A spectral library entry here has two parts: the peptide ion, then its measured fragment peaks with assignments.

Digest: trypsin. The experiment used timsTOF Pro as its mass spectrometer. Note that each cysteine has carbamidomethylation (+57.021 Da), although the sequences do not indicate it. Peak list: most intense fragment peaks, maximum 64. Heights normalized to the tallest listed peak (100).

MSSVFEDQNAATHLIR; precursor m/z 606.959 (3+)
[244.945,10]
[249.119,17]
[270.088,17]
[277.113,23]
[287.138,13]
[289.204,15]
[306.104,10] "b_3"
[312.117,11]
[359.169,16]
[377.182,14]
[381.143,11]
[387.164,15] "b_4-H2O"
[392.144,25] "internal FED"
[401.286,14] "y_3"
[402.285,23]
[409.161,12]
[436.593,12]
[440.669,11]
[472.233,13]
[478.678,10]
[487.140,11]
[502.182,10]
[536.284,11]
[537.156,11]
[538.339,67] "y_4"
[558.209,18]
[561.278,11] "y_10-NH3 2+"
[569.718,12]
[569.802,14] "y_10 2+"
[575.281,15]
[616.801,15]
[625.311,51] "y_11-H2O 2+"
[625.800,16] "y_11-NH3 2+"
[634.323,16] "y_11 2+"
[639.388,82] "y_5"
[651.226,15]
[676.281,12]
[677.256,10]
[685.843,10]
[689.822,10]
[693.397,21] "y_6-NH3"
[698.846,14] "y_12-H2O 2+"
[699.342,14] "y_12-NH3 2+"
[699.838,18] "y_12-NH3 2+ M+1"
[707.853,29] "y_12 2+"
[708.350,78]
[708.840,15]
[710.422,100] "y_6"
[720.401,20]
[757.377,11] "y_13 2+"
[757.880,38]
[776.317,14]
[781.458,79] "y_7"
[800.904,16] "y_14 2+"
[836.907,11]
[839.377,10]
[851.460,10]
[895.499,78] "y_8"
[896.519,34]
[1006.536,12] "y_9-NH3"
[1007.520,13]
[1138.585,34] "y_10"
[1241.589,12]
[1425.662,10]
Est. probability: 0.99

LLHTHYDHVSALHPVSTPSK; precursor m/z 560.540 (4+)
[203.097,26]
[235.117,23]
[251.148,25]
[314.133,22]
[324.158,21]
[331.191,83] "y_3"
[335.186,25]
[363.657,32]
[364.231,48] "b_3"
[367.196,30]
[373.157,24]
[381.217,33]
[382.665,21]
[383.164,25]
[385.203,28] "internal PVST"
[387.152,27]
[388.148,35]
[389.217,23]
[409.214,42] "internal SALH"
[411.723,24]
[412.173,26]
[416.153,23] "internal HYD"
[432.240,25] "y_4"
[447.250,45]
[471.190,30]
[501.743,25]
[502.264,31]
[508.285,23]
[509.747,59]
[515.720,25]
[518.207,34]
[519.271,100] "y_5"
[521.908,25]
[533.262,33]
[575.325,24]
[580.290,21]
[592.197,22]
[592.291,23] "y_16 3+"
[593.289,39] "b_10-H2O 2+"
[593.792,47] "b_10-H2O 2+ M+1"
[618.336,92] "y_6"
[620.345,29]
[629.307,75]
[637.801,21] "b_11 2+"
[650.299,39]
[653.266,23]
[654.253,40]
[655.266,24]
[666.337,24]
[715.395,57] "y_7"
[716.397,66]
[740.388,21]
[764.859,22]
[819.426,24] "y_15 2+"
[852.454,24] "y_8"
[880.427,23] "b_7"
[882.422,23]
[891.389,21]
[893.388,26]
[912.397,25]
[922.449,21]
[980.464,21]
[1025.471,24]
[1162.532,31]
Est. probability: 0.99

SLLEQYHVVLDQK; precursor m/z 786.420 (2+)
[258.145,42] "y_2-NH3"
[275.168,40] "y_2"
[301.126,33]
[354.711,30]
[400.192,52]
[442.251,81]
[456.160,33]
[462.275,33]
[468.248,41]
[503.270,45]
[503.280,34] "y_4"
[507.268,48]
[528.253,70] "internal QYHV"
[564.305,32]
[571.310,30] "b_5"
[602.343,95] "y_5"
[603.281,35]
[603.356,51]
[616.743,43]
[627.314,33]
[630.318,55]
[631.323,63]
[639.712,38]
[643.340,43]
[664.823,34]
[671.304,88]
[678.349,47]
[686.867,80]
[691.352,55]
[701.408,31] "y_6"
[702.406,47]
[706.389,53]
[707.365,57]
[716.358,30] "b_6-H2O"
[719.491,32]
[734.354,73] "b_6"
[768.918,32]
[777.417,57] "precursor-H2O 2+"
[838.466,100]
[838.486,55] "y_7"
[840.686,30]
[841.398,52]
[843.417,34]
[843.440,31]
[850.445,35]
[869.441,56]
[925.494,40]
[943.499,68]
[952.461,34]
[970.470,57]
[981.488,50]
[985.485,46]
[1001.535,60] "y_8"
[1069.535,45]
[1069.555,38] "b_9"
[1112.573,60] "y_9-NH3"
[1113.559,42]
[1129.613,54] "y_9"
[1130.551,33]
[1185.652,32]
[1242.603,44]
[1258.637,61] "y_10"
[1427.746,33]
[1445.728,39]
Est. probability: 0.99

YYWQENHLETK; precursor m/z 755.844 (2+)
[248.160,9] "y_2"
[249.152,6]
[299.136,70] "a_2"
[300.147,8]
[301.032,6]
[315.144,17] "internal WQ"
[327.129,45] "b_2"
[331.134,5]
[359.190,6] "y_3-H2O"
[377.201,22] "y_3"
[481.208,5]
[482.714,5]
[490.283,28] "y_4"
[491.229,6] "y_8-NH3 2+"
[494.225,5]
[510.216,10]
[510.733,5]
[510.744,7]
[513.212,8] "b_3"
[516.733,8]
[527.253,6]
[530.237,8]
[566.251,5]
[567.747,5] "b_8 2+"
[576.255,5]
[583.781,16] "y_9-H2O 2+"
[584.270,32] "y_9-NH3 2+"
[584.778,24]
[585.763,5]
[592.782,100] "y_9 2+"
[604.275,5]
[607.245,5] "internal YWQE"
[623.272,11] "b_9-H2O 2+"
[627.339,23] "y_5"
[641.263,12] "b_4"
[662.838,5]
[665.796,11] "y_10-NH3 2+"
[667.282,8]
[674.312,28] "y_10 2+"
[674.333,4]
[697.284,7]
[723.367,5] "y_6-H2O"
[725.361,7]
[738.332,6]
[741.380,27] "y_6"
[743.388,5]
[746.390,6]
[747.335,25] "precursor-NH3 2+"
[757.983,5]
[870.424,48] "y_7"
[884.346,5] "b_6"
[937.404,9]
[980.475,12] "y_8-H2O"
[981.466,18] "y_8-NH3"
[982.453,20]
[993.425,12]
[998.477,44] "y_8"
[999.516,5]
[1000.500,11]
[1004.410,5]
[1021.412,8] "b_7"
[1184.559,35] "y_9"
[1263.523,7] "b_9"
[1264.538,11]
Est. probability: 0.99